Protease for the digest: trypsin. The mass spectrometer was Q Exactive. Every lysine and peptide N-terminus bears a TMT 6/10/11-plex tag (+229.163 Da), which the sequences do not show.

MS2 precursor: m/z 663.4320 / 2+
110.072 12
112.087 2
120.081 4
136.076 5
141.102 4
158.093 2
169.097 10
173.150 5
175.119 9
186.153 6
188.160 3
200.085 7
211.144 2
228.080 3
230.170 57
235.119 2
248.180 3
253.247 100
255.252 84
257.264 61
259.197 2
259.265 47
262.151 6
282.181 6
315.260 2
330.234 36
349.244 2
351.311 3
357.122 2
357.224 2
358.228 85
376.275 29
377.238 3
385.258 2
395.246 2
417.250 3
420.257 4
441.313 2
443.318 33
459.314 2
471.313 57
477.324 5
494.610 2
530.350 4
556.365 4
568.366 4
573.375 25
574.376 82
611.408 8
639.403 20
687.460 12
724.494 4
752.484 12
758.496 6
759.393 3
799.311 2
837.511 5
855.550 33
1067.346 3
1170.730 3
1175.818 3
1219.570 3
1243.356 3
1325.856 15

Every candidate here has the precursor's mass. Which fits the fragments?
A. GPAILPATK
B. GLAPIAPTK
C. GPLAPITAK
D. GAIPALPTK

Answer: D (GAIPALPTK).

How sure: firm, 99%
Fragment matches: b2 (358.23), y3 (574.38), intact tag (230.17), b3 (471.31), a2 (330.23), y6 (855.55), a3 (443.32), y1 (376.28), b5 (639.40), parent (1325.86), b6 (752.48), y4 (687.46), internal PA (169.10), a5 (611.41), internal AIP (282.18), y5 (758.50), y2 (477.32), b4 (568.37), y3-H2O (556.37), internal PA-CO (141.10), a6 (724.49), a1 (259.20), y2-H2O (459.31), internal IP (211.14)